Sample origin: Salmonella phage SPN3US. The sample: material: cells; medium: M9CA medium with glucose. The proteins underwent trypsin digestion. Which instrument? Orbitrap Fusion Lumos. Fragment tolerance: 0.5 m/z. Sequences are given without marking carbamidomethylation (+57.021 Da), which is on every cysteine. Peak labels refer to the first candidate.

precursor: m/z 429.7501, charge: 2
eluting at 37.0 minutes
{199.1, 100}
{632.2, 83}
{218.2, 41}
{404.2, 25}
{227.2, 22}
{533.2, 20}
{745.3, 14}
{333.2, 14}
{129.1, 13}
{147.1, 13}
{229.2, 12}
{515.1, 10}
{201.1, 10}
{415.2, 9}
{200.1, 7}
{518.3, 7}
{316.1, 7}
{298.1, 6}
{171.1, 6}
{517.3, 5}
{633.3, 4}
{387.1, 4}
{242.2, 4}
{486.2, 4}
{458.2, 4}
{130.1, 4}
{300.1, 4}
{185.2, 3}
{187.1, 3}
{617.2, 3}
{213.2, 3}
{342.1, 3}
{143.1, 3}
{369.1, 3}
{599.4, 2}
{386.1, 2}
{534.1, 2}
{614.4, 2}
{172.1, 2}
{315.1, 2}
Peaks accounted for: y1-H2O = 129.1, y1 = 147.1, a2 = 199.1, y2-NH3 = 201.1, y2 = 218.2, b2 = 227.2, a3 = 298.1, y3-H2O = 315.1, y3-NH3 = 316.1, y3 = 333.2, y4-H2O = 386.1, y4-NH3 = 387.1, y4 = 404.2, y5 = 533.2, y5 M+1 = 534.1, y6 = 632.2, y6 M+1 = 633.3, y7 = 745.3
Call: LIVEADAK 99%
Mods: none
Monoisotopic mass: 857.4858 Da
Mass error: -0.2 ppm
Share of listed intensity explained: 79%
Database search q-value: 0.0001
Protein: Uncharacterized protein (SPN3US_0038, G5DED1)
Position in protein: 89-96
Taxon: Salmonella phage
Observed mass: 857.486 Da